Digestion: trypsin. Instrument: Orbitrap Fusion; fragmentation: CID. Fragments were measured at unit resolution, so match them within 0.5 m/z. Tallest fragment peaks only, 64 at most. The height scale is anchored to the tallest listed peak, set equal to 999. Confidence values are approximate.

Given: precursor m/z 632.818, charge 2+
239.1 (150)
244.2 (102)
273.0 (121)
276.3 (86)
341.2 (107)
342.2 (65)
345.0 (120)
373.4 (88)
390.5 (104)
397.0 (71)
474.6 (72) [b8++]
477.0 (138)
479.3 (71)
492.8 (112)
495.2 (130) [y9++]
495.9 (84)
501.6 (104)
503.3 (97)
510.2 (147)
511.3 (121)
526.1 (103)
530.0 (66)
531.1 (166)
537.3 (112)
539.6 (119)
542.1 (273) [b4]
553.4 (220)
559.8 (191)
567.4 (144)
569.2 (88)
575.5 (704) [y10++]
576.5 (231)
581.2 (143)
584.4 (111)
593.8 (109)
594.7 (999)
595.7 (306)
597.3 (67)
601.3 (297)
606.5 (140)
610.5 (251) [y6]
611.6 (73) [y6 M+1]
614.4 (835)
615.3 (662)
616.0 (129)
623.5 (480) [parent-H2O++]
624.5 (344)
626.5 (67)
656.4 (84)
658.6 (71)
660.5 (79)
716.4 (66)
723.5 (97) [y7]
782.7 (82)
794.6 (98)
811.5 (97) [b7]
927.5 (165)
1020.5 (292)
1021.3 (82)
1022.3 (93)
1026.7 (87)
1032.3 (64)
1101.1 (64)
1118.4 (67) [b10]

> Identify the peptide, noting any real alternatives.
DC(cam)HEIVGHAVK
Confidence in the match: confident

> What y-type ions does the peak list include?
y6, y7, y9 and y10.

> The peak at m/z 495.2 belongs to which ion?
The signal at m/z 495.2 corresponds to y9++, namely the last 9 residues (HEIVGHAVK), charge 2+.